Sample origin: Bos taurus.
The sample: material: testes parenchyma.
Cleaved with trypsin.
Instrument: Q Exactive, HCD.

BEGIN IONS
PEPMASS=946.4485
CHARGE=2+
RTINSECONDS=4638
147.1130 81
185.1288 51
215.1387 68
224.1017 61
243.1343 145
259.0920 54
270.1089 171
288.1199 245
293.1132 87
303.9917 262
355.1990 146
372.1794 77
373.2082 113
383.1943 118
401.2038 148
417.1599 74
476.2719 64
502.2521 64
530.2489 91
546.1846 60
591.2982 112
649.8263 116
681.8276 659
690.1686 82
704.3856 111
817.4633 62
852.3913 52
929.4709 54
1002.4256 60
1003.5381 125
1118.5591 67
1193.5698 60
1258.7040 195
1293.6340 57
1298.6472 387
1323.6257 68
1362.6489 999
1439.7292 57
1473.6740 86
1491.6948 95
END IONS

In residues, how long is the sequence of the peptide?
It contains 17 residues.

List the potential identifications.
ESALEPM[+15.9949]N[+0.9840]GEIIDDTLK
How sure: 85%
Also possible: ESALEP[+15.9949]MN[+0.9840]GEIIDDTLK, 15%
Too few site-determining ions to place the modification firmly.

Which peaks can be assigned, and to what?
mz,ion
1362.65,y12
681.83,y12++
1298.65,y12-CH4SO
288.12,b3
270.11,b3-H2O
401.20,b4
243.13,int(LE)
1003.54,y9
383.19,b4-H2O
649.83,y12-CH4SO++
373.21,a4
591.30,y5
704.39,y6
1491.69,y13
530.25,b5
1473.67,y13-H2O
147.11,y1
215.14,int(TL)
1118.56,y10
502.25,a5
476.27,y4
817.46,y7
546.18,int(PM[+15.9949]N[+0.9840]GE)
185.13,int(AL)